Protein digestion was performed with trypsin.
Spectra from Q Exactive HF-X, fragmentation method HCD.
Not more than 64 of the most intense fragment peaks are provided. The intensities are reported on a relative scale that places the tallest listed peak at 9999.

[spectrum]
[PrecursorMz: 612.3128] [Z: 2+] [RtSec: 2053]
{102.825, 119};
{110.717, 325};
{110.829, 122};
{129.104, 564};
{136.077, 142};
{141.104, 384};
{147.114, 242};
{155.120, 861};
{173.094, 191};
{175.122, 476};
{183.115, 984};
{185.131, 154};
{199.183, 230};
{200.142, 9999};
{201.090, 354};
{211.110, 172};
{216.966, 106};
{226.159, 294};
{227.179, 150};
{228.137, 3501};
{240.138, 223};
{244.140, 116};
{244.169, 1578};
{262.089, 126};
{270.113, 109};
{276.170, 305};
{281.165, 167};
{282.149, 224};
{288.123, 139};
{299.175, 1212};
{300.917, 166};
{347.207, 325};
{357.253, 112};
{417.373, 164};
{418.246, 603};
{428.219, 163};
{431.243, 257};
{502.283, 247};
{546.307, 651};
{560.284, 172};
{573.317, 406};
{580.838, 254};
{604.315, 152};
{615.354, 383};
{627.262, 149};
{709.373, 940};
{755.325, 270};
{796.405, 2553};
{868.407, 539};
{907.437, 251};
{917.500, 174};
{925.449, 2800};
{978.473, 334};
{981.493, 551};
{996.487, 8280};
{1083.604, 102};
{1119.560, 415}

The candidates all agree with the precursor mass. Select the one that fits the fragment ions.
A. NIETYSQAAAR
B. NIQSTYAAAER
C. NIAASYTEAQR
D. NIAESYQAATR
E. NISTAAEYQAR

The answer is D. b and y ions that find a matching peak: 3 for A, 4 for B, 6 for C, 12 for D and 3 for E.

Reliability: 99%
Ion assignments: imm(Y) 136.08; int. AT 173.09; y1 175.12; int. IA 185.13; a2 200.14; int. AE 201.09; b2-NH3 211.11; b2 228.14; int. AES-H2O 270.11; y2 276.17; b3-H2O 281.17; b3-NH3 282.15; int. AES 288.12; b3 299.18; y3 347.21; y4 418.25; b4 428.22; y5 546.31; y6 709.37; y7 796.41; y8-H2O 907.44; y8 925.45; y9-H2O 978.47; y9 996.49
Looks chimeric with: NM[Oxidation]EHVQIIPK [z=2] - y1 147.11; y2 244.17; b2 262.09; y3 357.25; b5 627.26; b6 755.33; b7 868.41; b8 981.49